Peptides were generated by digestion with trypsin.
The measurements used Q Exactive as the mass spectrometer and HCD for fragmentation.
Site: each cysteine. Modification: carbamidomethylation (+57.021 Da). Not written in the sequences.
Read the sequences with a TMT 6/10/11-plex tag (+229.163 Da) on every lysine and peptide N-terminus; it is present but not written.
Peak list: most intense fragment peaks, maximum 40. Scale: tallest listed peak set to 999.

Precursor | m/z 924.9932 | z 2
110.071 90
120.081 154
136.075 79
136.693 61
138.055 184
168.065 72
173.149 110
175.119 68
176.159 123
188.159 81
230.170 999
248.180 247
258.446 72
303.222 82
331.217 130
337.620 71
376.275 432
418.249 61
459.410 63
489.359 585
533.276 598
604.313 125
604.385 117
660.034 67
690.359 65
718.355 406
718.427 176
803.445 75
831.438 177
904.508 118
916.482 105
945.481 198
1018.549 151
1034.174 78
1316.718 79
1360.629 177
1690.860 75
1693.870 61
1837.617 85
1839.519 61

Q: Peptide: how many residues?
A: Its length is 12 residues.

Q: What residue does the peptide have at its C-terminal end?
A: The residue is lysine (K).

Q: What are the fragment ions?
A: intact tag (230.17), a1 (303.22), b1 (331.22), y1 (376.28), b2 (418.25), y2 (489.36), b3 (533.28), b4 (604.31), y3 (604.39), a5 (690.36), b5 (718.36), y4 (718.43), a6 (803.45), b6 (831.44), y5 (904.51), parent-NH3^2+ (916.48), b7 (945.48), y6 (1018.55), y9 (1316.72), b10 (1360.63)

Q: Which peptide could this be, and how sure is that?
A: {"TSDANINWNN[Deamidated]LK": 0.99}